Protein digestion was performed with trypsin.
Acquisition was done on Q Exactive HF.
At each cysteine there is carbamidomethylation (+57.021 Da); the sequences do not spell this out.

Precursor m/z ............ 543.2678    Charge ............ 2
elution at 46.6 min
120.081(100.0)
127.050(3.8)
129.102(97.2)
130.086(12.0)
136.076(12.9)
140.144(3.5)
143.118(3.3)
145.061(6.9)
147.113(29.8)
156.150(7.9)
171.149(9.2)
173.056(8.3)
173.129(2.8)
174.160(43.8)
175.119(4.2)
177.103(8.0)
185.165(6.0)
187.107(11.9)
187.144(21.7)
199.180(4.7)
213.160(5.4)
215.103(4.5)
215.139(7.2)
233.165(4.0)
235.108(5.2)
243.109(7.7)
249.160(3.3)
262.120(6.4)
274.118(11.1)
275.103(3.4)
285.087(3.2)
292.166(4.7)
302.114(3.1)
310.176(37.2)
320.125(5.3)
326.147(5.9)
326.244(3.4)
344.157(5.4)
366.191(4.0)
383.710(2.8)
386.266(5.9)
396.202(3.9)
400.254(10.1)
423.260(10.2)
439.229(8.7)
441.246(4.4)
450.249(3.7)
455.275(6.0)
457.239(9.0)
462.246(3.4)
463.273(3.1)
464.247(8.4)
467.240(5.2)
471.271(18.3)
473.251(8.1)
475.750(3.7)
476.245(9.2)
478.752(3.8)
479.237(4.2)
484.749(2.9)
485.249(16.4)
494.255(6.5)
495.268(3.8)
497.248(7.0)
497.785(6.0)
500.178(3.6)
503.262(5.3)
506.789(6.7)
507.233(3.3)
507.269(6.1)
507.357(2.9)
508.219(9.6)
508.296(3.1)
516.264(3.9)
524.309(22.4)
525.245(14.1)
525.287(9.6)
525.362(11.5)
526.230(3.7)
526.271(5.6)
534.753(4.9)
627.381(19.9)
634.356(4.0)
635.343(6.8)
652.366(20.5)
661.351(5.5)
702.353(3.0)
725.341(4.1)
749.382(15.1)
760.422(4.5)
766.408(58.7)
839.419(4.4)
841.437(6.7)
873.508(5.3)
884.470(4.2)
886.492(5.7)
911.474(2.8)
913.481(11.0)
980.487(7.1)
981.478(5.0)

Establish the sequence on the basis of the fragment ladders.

A precursor at m/z 543.2678 with charge 2+ means a neutral mass of 1084.521 Da.

Series: y; read from: C-terminus; start: water plus a proton (19.018):
y1 147.113: +128.095 = K
y2 310.176: +163.063 = Y
y3 423.260: +113.084 = L/I
y4 524.309: +101.049 = T
y5 652.366: +128.057 = Q
y6 766.408: +114.042 = N
y7 913.481: +147.073 = F
Remaining mass between the last y ion and MH+: 172.05 = a gap that may be D + G (this step gives no order)

b ions: N-terminus first, starting mass one proton (1.007):
b2 173.056: +172.049 = a gap that may be D + G (this step gives no order)
b3 320.125: +147.069 = F

Result: [172.049]FNQTLYK, incomplete where a mass is shown. I and L are not distinguished.

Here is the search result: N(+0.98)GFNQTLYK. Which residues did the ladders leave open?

172.049 Da is N(+0.98)G, whose residues add up to 172.048.
Peptide mass: 1084.519 Da (calculated).

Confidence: 0.98
Peak assignments:
ion	m/z
Imm-F	120.081
y1-H2O	129.102
y1-NH3	130.086
Imm-Y	136.076
a2	145.061
y1	147.113
b2	173.056
y2-H2O	292.166
b3-H2O	302.114
y2	310.176
b3	320.125
internal-NQT-H2O	326.147
internal-NQT	344.157
y6++	383.710
y3	423.260
y7++	457.239
y4	524.309
prec-NH3++	534.753
y5-H2O	634.356
y5-NH3	635.343
y5	652.366
y6-NH3	749.382
y6	766.408
y7	913.481